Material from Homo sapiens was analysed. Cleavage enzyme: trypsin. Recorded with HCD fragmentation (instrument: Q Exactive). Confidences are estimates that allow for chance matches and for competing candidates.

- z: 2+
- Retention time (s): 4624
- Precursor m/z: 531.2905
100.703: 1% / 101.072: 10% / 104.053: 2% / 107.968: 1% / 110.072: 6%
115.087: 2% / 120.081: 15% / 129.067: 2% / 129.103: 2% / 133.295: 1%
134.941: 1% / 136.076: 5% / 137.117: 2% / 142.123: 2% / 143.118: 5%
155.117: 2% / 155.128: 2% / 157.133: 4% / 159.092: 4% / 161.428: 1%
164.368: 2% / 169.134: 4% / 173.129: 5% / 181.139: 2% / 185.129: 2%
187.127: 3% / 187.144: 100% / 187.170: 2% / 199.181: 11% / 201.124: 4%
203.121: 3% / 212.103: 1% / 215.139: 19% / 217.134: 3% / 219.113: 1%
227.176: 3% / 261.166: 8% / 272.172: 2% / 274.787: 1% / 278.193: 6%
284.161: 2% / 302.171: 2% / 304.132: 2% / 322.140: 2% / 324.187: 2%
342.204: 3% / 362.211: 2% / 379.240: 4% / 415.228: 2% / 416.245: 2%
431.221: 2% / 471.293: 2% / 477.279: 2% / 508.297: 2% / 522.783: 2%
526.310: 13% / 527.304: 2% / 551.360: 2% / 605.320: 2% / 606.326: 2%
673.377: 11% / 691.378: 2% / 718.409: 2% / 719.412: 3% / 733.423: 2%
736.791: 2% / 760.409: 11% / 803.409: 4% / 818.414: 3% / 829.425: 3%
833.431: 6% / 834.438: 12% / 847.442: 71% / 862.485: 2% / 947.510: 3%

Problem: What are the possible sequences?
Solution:
* TLSSFFTPR[Label:13C(6)] [high, 99%]

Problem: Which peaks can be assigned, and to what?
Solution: 120.08 is immonium F, 173.13 is int(LS-28), 181.14 is y1, 187.14 is a2, 201.12 is int(LS), 215.14 is b2, 261.17 is y2-17, 278.19 is y2, 284.16 is b3-18, 302.17 is b3, 304.13 is int(SSF-18), 322.14 is int(SSF), 362.21 is y3-17, 379.24 is y3, 508.30 is y4-18, 526.31 is y4, 673.38 is y5, 760.41 is y6, 829.43 is y7-18, 847.44 is y7